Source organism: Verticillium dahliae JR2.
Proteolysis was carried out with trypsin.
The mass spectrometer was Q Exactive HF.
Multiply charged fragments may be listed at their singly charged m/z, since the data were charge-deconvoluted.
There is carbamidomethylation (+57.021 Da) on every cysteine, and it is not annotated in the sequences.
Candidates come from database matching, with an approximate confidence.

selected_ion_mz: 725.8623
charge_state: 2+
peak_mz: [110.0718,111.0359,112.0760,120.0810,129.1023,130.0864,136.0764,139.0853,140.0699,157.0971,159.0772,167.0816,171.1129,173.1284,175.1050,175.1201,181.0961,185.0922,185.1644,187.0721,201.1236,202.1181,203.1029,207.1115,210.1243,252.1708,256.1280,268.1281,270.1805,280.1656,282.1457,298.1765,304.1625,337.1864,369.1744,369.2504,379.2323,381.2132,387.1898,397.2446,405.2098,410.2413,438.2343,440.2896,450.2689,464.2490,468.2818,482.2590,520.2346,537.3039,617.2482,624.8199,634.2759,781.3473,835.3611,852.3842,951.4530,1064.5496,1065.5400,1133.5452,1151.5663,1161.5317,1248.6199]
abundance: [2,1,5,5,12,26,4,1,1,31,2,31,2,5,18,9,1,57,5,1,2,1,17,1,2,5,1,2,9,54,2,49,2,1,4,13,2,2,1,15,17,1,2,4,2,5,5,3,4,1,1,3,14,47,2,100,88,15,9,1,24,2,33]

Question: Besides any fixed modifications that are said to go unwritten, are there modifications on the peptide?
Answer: None to report.

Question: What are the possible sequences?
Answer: TTPSIVAFNDTER - 0.99

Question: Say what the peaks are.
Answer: y1 at 175.1201 | y2 at 304.1625 | y3 at 405.2098 | y4 at 520.2346 | y5 at 634.2759 | y6 at 781.3473 | y7 at 852.3842 | y8 at 951.4530 | y9 at 1064.5496 | y10 at 1151.5663 | y11 at 1248.6199 | y11^2 at 624.8199 | b2 at 203.1029 | b4 at 387.1898 | y5-NH3 at 617.2482 | y7-NH3 at 835.3611 | y10-H2O at 1133.5452 | b2-H2O at 185.0922 | b3-H2O at 282.1457 | b4-H2O at 369.1744 | b5-H2O at 482.2590 | a2 at 175.1050 | internal VA at 171.1129 | internal SI-CO at 173.1284 | internal SI at 201.1236 | internal PSI-H2O at 280.1656 | internal PSI at 298.1765 | internal PSIV at 397.2446 | internal PSIVA at 468.2818 | F immonium at 120.0810

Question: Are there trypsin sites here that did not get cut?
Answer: Count: 0.

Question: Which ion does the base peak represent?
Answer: mz=852.3842; ion=y7; description=the last 7 residues (AFNDTER), charge 1+